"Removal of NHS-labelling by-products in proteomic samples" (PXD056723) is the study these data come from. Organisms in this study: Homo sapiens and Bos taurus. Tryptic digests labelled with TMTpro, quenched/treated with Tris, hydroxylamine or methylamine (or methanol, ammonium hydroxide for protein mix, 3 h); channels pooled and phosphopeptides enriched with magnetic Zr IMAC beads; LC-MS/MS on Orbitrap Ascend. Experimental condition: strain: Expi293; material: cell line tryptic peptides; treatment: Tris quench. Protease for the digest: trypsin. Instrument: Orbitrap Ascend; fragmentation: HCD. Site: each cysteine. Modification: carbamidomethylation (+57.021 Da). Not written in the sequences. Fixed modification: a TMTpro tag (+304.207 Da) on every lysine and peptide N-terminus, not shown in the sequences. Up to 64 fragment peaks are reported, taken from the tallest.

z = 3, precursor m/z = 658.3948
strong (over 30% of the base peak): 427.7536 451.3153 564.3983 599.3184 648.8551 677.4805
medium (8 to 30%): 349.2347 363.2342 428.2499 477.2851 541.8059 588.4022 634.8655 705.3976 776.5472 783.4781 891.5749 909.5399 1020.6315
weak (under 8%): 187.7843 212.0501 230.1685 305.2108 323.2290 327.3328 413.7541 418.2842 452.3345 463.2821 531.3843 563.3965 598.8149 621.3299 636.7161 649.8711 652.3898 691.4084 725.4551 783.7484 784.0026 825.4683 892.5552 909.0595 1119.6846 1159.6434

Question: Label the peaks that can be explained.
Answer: 305.2108: tag ion, 363.2342: b4(2+), 427.7536: b5(2+), 451.3153: y1, 477.2851: b6(2+), 531.3843: b2, 541.8059: b7(2+), 564.3983: y2, 588.4022: b3, 599.3184: b8(2+), 648.8551: b9(2+), 652.3898: precursor-18(3+), 677.4805: y3, 705.3976: b10(2+), 725.4551: b4, 776.5472: y4, 891.5749: y5, 1119.6846: y7

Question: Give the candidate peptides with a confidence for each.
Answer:
- LLGHEVEDVIIK - 0.99

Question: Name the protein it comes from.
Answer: Regulator of nonsense transcripts 1 (UPF1, Q92900, Homo sapiens), residues 456 to 467 (other genes whose proteins hold it: 1).